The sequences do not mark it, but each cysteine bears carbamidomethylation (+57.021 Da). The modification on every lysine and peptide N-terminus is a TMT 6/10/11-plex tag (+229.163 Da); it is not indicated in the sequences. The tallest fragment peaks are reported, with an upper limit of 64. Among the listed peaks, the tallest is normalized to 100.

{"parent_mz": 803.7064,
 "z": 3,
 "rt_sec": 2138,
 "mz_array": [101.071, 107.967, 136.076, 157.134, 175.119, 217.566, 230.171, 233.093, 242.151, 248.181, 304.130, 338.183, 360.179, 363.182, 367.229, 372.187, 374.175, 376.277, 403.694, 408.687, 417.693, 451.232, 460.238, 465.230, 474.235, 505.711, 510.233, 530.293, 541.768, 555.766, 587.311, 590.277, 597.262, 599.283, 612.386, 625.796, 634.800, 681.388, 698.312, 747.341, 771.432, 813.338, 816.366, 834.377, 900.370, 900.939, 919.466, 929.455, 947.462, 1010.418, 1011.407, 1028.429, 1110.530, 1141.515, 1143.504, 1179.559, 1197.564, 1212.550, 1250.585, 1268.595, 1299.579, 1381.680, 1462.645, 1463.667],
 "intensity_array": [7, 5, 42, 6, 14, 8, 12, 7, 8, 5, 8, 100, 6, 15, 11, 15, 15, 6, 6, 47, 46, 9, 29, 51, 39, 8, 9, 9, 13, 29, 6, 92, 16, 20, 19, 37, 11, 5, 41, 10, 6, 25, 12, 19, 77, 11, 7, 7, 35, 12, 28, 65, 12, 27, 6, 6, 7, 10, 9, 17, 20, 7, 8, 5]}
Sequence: HYGCSLYSAIQSDTSGDYR - 99%
Molecular formula: C100[13C]4H154N27[15N]O36S | Precursor mass error: +2.8 ppm | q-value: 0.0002 | From protein: Annexin A3 (Anxa3, P14669) | Location: 295-313 | Taxon: Rattus norvegicus | Order not fixed by the main ion series: G16-D17
Matched peaks:
- immonium Q, 101.071
- immonium Y, 136.076
- y1, 175.119
- whole tag, 230.171
- int(IQ), 242.151
- y2, 338.183
- b1, 367.229
- b4++, 374.175
- b5-H2O++, 408.687
- b5++, 417.693
- b6-H2O++, 465.230
- b6++, 474.235
- y9-H2O++, 505.711
- y4, 510.233
- b2, 530.293
- b7++, 555.766
- b3, 587.311
- b8-H2O++, 590.277
- y5, 597.262
- b8++, 599.283
- b9-H2O++, 625.796
- b9++, 634.800
- y6, 698.312
- b4, 747.341
- y7, 813.338
- b5-H2O, 816.366
- b5, 834.377
- y8, 900.370
- a6, 919.466
- b6-H2O, 929.455
- b6, 947.462
- y9-H2O, 1010.418
- y9-NH3, 1011.407
- y9, 1028.429
- b7, 1110.530
- y10, 1141.515
- b8, 1197.564
- y11, 1212.550
- b9-H2O, 1250.585
- b9, 1268.595
- y12, 1299.579
- b10, 1381.680
- y13, 1462.645

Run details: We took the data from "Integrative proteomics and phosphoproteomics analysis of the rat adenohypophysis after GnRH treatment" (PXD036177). Taxon: Rattus norvegicus. Conditions of this sample: material: adenohypophysis; multiplexed conditions: negative control and GnRH (gonadorelin) treated. Digestion was done with trypsin. Instrument used: Q Exactive HF. Fragmentation used: HCD.